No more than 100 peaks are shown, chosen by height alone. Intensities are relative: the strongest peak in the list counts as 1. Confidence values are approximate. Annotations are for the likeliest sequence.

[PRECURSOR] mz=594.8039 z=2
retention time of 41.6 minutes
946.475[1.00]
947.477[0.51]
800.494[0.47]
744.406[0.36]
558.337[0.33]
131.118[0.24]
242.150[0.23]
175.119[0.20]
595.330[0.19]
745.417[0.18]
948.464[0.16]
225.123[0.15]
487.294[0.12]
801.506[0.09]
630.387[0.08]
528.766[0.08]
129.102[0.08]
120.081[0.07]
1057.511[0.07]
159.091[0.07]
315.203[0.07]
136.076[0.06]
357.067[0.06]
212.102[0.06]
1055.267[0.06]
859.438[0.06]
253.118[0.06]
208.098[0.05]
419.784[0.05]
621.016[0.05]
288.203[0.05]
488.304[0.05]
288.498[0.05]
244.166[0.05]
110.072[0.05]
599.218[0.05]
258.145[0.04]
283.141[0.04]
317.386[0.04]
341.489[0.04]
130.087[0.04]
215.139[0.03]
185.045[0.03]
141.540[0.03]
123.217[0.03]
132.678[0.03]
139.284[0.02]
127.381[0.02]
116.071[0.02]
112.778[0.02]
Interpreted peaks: immonium W 159.091 | y1+ 175.119 | b2-NH3+ 225.123 | b2+ 242.150 | y2+ 288.203 | y4+ 487.294 | y9-H2O++ 528.766 | y5+ 558.337 | y7+ 859.438 | y8+ 946.475 | y8+ isotope 947.477 | y9-NH3+ 1057.511
Interpretation: IQSDWAQALR picked at isotope +1
Confidence in the match: 80%
Close rivals: IQ[Deamidated]SDWAQALR [10%]
Protein: Proteasomal ATPase-associated factor 1 (PAAF1, Q9BRP4); Organism: Homo sapiens; Measured neutral mass: 1187.593 Da (M+1 peak)

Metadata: Derived from Homo sapiens. For digestion, trypsin was used. Fragmentation: HCD.